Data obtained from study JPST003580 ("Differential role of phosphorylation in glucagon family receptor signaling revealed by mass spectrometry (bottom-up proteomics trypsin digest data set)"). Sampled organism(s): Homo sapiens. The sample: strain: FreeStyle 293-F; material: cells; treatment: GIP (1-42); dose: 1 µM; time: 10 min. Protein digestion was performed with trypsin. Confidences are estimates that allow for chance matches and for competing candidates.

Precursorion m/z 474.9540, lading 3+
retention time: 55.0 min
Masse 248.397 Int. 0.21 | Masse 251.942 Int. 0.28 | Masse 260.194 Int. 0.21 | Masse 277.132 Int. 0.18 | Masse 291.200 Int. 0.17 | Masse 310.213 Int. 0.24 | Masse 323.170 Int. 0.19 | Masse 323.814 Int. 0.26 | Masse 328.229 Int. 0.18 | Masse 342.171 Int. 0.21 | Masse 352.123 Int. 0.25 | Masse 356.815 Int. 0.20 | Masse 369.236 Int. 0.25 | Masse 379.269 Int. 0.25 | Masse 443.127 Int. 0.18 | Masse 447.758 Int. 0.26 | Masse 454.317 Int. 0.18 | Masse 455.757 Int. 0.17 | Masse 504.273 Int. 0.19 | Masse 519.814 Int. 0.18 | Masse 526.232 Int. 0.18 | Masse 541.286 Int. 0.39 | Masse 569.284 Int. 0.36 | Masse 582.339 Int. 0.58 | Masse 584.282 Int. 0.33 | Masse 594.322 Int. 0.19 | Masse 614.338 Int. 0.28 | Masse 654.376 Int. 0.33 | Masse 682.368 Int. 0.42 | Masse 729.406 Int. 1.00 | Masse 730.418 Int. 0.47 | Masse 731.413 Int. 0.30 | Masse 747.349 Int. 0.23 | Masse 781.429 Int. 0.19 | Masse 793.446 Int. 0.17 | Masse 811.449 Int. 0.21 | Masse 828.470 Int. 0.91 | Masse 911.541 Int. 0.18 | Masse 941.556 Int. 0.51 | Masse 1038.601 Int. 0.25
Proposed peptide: GLITPIVFNAHIK
Confidence: confident
Elemental formula: C68H111N17O16
Precursor error: +0.5 ppm
Bond coverage: 6 of 12
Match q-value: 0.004
Protein: Dihydrolipoyllysine-residue acetyltransferase component of pyruvate dehydrogenase complex, mitochondrial (DLAT, P10515)
Protein's organism: Homo sapiens
Observed mass: 1421.840 Da
Annotated peaks:
y_6+ 729.406
y_7+ 828.470
y_5+ 582.339
y_8+ 941.556
y_9+ 1038.601
int(PIV) 310.213
y_2+ 260.194
y_7-NH3+ 811.449
y_9++ 519.814